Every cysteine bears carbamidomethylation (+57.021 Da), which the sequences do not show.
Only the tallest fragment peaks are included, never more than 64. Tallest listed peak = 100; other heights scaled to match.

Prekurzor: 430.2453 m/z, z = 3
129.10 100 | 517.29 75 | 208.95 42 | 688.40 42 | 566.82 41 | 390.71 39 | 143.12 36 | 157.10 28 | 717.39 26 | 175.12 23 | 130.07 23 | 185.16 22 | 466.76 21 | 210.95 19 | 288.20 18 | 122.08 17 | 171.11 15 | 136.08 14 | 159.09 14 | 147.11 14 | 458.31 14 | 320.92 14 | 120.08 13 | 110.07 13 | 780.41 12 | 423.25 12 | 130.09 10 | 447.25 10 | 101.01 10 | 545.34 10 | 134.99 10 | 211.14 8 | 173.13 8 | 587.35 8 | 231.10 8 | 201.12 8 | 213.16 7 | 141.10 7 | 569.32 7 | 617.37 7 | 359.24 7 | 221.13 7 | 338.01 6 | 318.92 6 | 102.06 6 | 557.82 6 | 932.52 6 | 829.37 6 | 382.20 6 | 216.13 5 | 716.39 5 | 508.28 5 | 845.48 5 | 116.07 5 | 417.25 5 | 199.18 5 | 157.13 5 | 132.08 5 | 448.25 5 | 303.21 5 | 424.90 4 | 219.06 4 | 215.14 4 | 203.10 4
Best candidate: (+43.01)-LVTSKGDKELR
Confidence: 99%
Mass error: -0.5 ppm; Intensity explained: 40%; Bond coverage: 9 of 10; Protein: Fibrinogen alpha chain (FGA, P02671); Organism: Homo sapiens; Precursor neutral mass: 1287.714 Da; Order taken from the database: G6-D7
Ion assignments: imm(E) at 102.06 | a1 at 129.10 | b1 at 157.10 | y1 at 175.12 | y2 at 288.20 | y3 at 417.25 | y7^2+ at 423.25 | y8^2+ at 466.76 | y9-H2O^2+ at 508.28 | y9^2+ at 517.29 | y4 at 545.34 | y10^2+ at 566.82 | y6 at 717.39 | y7 at 845.48 | y8 at 932.52

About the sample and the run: The sample derives from Homo sapiens. Sample conditions: run type: fraction series; material: ureter tissue; clinical group: healthy; extract: whole tissue protein extract, OFFGel isoelectric focusing prefractionation, tryptic digest; method: Q Exactive, 120 min reversed-phase gradient, DDA; fraction: OFFGel fraction 7. The peptides come from proteins digested with trypsin. Fragmentation used: HCD.